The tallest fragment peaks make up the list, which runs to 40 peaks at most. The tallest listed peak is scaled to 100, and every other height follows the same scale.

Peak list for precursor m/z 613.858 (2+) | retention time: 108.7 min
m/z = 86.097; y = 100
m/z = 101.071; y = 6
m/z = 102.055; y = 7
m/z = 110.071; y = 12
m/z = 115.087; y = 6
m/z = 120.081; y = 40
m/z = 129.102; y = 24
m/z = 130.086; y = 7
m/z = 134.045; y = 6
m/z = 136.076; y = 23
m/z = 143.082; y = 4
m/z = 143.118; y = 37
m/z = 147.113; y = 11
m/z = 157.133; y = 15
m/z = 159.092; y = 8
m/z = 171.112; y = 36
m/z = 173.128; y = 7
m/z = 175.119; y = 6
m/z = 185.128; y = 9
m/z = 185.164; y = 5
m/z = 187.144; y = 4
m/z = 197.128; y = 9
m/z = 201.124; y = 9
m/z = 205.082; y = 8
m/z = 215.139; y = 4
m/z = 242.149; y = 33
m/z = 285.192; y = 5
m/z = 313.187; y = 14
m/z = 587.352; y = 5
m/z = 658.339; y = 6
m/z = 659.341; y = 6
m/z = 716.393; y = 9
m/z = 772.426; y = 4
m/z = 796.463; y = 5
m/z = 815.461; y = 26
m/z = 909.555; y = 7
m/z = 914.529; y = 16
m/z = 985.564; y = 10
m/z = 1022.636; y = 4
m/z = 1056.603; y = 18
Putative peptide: AVAAVVERLLAD
Confidence in the match: near certain
Chemical formula: C54H95N15O17
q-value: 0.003
Neutral mass: 1225.701 Da
Specificity: one end was not made by the enzyme
Residues whose order the peaks leave open: A1-V2
What each peak is:
imm L/I 86.097
imm E 102.055
internal AA-CO 115.087
y1 134.045
internal AA 143.082
a2 143.118
internal LA-CO 157.133
b2 171.112
internal LA 185.128
y2 205.082
b3 242.149
a4 285.192
b4 313.187
y5 587.352
y6 716.393
b8 796.463
y7 815.461
b9 909.555
y8 914.529
y9 985.564
b10 1022.636
y10 1056.603

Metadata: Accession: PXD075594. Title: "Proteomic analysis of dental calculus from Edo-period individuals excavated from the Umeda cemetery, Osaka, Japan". Calculus (<10 mg) decalcified with EDTA (Tryps-IN protocol); EDTA supernatant and washed pellet fractions digested with trypsin and Lys-C, C18 StageTip cleanup; LC-MS/MS on Orbitrap Q Exactive Plus. Experimental condition: organism: Homo sapiens; material: dental calculus (archaeological). Protease for the digest: trypsin. Instrument = Q Exactive Plus; fragmentation = HCD.